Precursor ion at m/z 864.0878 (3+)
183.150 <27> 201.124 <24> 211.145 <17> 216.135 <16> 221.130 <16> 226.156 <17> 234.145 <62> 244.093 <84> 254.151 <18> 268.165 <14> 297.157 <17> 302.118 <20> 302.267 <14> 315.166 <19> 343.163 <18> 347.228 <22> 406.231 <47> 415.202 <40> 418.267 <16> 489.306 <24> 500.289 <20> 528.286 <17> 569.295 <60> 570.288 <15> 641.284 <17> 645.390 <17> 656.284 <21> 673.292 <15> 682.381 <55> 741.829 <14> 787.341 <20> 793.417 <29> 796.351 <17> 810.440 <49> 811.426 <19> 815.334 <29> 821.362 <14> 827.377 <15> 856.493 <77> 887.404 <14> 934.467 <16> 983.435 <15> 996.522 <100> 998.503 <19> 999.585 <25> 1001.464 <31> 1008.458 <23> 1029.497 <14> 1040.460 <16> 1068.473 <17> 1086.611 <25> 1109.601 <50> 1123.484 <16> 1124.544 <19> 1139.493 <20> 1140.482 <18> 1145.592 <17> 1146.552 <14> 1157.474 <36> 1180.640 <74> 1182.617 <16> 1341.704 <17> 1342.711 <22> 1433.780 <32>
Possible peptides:
1. GDAVFQNHNC[Propionamide]PGVALWQLYGTTK: strong, 90%
Formula: C116H172N32O34S; Source protein: Uncharacterized protein (Esi_0124_0071, D7FIV8); Position in protein: 200-222
Peak assignments: 406.231 is y(4)+, 569.295 is y(5)+, 682.381 is y(6)+, 810.440 is y(7)+, 996.522 is y(8)+, 1109.601 is y(9)+, 1180.640 is y(10)+, 1433.780 is y(13)+, 244.093 is b(3)+, 343.163 is b(4)+, 983.435 is b(9)+, 1157.474 is b(10)+, 656.284 is b(12)++, 793.417 is y(7)-NH3+, 315.166 is a(4)+, 254.151 is internal PGV

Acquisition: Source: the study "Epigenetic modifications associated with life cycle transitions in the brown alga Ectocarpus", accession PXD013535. Derived from Ectocarpus siliculosus. Sample conditions: strain: Ec32; material: histones from isolated nuclei; extract: acid-extracted histones, SDS-PAGE gel band, protease digest. Proteins were cut into peptides with trypsin. For these measurements the instrument was Q Exactive HF-X and fragmentation was done by HCD.